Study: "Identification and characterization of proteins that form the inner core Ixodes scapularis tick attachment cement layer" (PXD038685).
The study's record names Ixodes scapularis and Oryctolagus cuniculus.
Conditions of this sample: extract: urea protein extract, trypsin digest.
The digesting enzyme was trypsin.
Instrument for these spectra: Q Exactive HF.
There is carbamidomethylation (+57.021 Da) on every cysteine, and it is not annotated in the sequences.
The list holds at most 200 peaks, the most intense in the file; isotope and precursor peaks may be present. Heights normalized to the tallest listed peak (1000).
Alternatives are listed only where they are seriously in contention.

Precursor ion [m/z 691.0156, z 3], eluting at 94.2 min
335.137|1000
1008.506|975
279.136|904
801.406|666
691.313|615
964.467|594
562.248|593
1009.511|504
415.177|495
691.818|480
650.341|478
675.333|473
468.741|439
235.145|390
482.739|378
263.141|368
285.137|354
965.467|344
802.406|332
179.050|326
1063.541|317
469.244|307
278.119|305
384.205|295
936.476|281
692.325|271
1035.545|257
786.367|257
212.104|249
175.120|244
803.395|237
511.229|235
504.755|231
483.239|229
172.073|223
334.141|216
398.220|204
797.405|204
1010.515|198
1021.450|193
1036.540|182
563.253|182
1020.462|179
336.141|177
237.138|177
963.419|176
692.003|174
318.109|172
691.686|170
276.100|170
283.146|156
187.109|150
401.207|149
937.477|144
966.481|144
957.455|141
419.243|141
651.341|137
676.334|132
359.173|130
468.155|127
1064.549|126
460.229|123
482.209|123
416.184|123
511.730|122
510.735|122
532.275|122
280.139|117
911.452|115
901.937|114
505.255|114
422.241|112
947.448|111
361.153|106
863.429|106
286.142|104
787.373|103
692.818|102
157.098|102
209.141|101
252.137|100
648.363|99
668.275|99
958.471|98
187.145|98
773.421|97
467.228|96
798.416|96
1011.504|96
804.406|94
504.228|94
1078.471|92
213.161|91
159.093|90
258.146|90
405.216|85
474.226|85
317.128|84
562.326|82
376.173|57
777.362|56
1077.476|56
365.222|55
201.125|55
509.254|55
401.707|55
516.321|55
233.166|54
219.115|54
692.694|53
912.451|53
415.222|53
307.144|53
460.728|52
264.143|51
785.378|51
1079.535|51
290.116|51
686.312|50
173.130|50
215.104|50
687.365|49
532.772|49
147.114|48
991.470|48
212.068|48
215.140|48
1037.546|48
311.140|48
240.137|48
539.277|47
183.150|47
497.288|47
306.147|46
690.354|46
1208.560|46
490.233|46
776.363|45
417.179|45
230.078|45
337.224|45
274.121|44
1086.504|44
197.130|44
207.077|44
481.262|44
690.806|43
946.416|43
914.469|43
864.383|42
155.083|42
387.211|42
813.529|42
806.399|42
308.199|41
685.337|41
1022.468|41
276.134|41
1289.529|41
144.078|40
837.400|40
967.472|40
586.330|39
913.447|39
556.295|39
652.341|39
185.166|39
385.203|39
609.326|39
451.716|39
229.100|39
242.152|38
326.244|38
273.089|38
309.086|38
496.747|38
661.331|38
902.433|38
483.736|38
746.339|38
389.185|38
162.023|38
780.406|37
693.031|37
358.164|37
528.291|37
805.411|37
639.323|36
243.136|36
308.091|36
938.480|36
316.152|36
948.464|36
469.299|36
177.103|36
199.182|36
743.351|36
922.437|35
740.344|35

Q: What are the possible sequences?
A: YVRPGNNYVPNFPMFQK
Assignment confidence: 99%

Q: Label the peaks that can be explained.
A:
  147.114 y1
  235.145 a2
  258.146 y2-17
  263.141 b2
  264.143 b2 13C
  359.173 internal PNF
  376.173 internal FPM
  401.207 b7^2
  401.707 b7^2 13C
  405.216 y3-17
  419.243 b3
  422.241 y3
  474.226 b8-17^2
  482.739 b8^2
  483.239 b8^2 13C
  483.736 b8^2 13C2
  504.228 internal PMFQ
  504.755 y8^2
  505.255 y8^2 13C
  532.275 b9^2
  532.772 b9^2 13C
  556.295 b5-17
  650.341 y5
  651.341 y5 13C
  652.341 y5 13C2
  685.337 prec-17^3
  687.365 b6
  797.405 y6
  801.406 b7
  802.406 b7 13C
  911.452 y7
  912.451 y7 13C
  913.447 y7 13C2
  936.476 a8
  937.477 a8 13C
  938.480 a8 13C2
  947.448 b8-17
  964.467 b8
  965.467 b8 13C
  991.470 y8-17
  1008.506 y8
  1009.511 y8 13C
  1010.515 y8 13C2
  1035.545 a9
  1036.540 a9 13C
  1037.546 a9 13C2
  1063.541 b9
  1064.549 b9 13C

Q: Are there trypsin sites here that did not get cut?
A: Missed sites: 0.